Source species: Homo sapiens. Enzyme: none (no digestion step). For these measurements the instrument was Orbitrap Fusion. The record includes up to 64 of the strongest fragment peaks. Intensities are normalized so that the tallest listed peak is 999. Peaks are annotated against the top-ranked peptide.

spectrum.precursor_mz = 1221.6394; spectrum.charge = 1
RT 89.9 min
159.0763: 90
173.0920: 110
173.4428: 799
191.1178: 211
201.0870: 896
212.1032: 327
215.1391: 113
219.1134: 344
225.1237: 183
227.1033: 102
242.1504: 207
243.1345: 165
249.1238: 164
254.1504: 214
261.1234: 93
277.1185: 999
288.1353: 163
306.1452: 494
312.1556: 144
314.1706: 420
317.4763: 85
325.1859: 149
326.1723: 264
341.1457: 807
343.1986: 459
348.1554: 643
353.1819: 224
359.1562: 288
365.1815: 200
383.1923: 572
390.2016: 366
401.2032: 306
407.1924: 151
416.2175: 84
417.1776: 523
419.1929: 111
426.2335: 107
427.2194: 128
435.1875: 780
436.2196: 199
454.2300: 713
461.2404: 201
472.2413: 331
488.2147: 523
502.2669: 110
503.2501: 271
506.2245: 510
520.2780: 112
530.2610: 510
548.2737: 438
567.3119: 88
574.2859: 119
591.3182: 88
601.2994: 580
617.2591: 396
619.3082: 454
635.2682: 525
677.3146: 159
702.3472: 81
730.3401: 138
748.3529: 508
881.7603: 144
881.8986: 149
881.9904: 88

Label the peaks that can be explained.
a2 = 173.0920, b2 = 201.0870, y2-H2O = 215.1391, int. SAF-H2O = 288.1353, int. SAF = 306.1452, b3 = 314.1706, y3-H2O = 343.1986, int. AFE = 348.1554, int. FEL = 390.2016, b4 = 401.2032, int. SAFE = 435.1875, b5-H2O = 454.2300, int. AFEL = 461.2404, b5 = 472.2413, a6 = 591.3182, b6-H2O = 601.2994, b6 = 619.3082, b7-H2O = 730.3401, b7 = 748.3529

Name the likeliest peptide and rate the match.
{"AEISAFELQTI": 0.99}

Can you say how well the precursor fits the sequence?
Against the calculated m/z of 1221.6361, the error is +2.7 ppm.